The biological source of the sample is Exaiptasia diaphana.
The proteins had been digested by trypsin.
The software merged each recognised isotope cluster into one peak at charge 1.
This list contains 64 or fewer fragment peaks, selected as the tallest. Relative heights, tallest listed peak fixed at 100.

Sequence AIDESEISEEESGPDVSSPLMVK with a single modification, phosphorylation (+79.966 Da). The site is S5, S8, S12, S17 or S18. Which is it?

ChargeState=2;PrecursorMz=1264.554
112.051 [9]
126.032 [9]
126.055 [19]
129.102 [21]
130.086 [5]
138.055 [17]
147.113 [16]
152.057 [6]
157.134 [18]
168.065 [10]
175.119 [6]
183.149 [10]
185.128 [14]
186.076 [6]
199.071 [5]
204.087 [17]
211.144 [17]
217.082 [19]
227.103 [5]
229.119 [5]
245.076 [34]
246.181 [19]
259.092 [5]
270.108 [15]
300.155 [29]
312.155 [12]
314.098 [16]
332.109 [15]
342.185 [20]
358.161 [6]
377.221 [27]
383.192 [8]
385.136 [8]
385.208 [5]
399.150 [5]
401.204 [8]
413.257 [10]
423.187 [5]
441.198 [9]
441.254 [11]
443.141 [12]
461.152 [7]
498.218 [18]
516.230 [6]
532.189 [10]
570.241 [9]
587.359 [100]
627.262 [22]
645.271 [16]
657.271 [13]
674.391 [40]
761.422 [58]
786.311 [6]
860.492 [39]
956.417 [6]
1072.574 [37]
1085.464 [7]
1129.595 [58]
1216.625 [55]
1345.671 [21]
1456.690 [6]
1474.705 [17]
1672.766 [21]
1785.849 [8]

With the modification on S8 there is a fit to b5 at 516.230 and b6 at 645.271; with it on S5 there is not. Supporting ion data: y12 at 1216.625, y13 at 1345.671 and y14 at 1474.705. Fit: S8, not S12. The assignment to S8 agrees with y7 at 761.422, y11 at 1129.595 and y12 at 1216.625, while the assignment to S17 does not. It sits on S8: AIDESEIS(+79.97)EEESGPDVSSPLMVK.

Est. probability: 0.99
Ions assigned: 147.113 -> y1; 246.181 -> y2; 377.221 -> y3; 587.359 -> y5; 674.391 -> y6; 761.422 -> y7; 860.492 -> y8; 1072.574 -> y10; 1129.595 -> y11; 1216.625 -> y12; 1345.671 -> y13; 1474.705 -> y14; 185.128 -> b2; 300.155 -> b3; 516.230 -> b5; 645.271 -> b6; 129.102 -> y1-18; 130.086 -> y1-17; 1456.690 -> y14-18; 1672.766 -> y16-98; 1785.849 -> y17-98; 498.218 -> b5-18; 627.262 -> b6-18; 956.417 -> b9-98; 1085.464 -> b10-98; 157.134 -> a2; 183.149 -> PL-28 internal; 199.071 -> ES-18 internal; 211.144 -> PL internal; 217.082 -> ES internal; 229.119 -> ID internal; 245.076 -> DE internal; 259.092 -> EE internal; 270.108 -> GPD internal; 312.155 -> PDV internal; 314.098 -> DES-18 internal; 332.109 -> DES internal; 342.185 -> PLM internal; 358.161 -> IDE internal; 385.208 -> SSPL internal; 441.254 -> PLMV internal; 461.152 -> DESE internal